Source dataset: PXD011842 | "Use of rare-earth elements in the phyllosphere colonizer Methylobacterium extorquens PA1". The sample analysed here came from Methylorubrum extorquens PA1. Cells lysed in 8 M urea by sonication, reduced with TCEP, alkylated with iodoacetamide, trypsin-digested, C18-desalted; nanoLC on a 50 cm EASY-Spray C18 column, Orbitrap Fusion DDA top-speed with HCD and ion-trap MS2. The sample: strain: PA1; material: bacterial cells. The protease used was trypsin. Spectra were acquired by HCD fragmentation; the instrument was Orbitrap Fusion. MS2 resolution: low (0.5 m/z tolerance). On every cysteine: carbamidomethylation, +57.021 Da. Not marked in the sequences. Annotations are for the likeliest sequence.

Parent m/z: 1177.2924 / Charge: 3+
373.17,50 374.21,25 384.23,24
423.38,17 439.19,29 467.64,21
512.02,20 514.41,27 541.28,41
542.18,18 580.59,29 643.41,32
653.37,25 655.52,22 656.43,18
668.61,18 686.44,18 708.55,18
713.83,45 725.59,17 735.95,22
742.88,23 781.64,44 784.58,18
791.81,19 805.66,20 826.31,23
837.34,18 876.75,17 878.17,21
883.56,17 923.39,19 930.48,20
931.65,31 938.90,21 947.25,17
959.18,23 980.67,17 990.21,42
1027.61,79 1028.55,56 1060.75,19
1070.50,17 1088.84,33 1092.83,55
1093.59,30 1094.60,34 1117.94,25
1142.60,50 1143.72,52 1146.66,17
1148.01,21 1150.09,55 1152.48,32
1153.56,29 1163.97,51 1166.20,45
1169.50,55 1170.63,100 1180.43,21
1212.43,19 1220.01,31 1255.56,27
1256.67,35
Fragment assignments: y3 (373.17), b5 (384.23), y9²⁺ (514.41), y5 (541.28), y5 isotope (542.18), y8 (930.48), b21²⁺ (938.90), b11 (980.67), y9 (1027.61), y9 isotope (1028.55), y10 (1142.60), y23²⁺ (1170.63), y11 (1255.56)
Leading candidate: AAGLALQQAGVIPASTDVAAAVEGLIDPQFNPAPTR - fairly high, 90%
Mods: none
Precursor error: -0.6 ppm
Share of listed intensity explained: 27%
Bond coverage: 10 of 35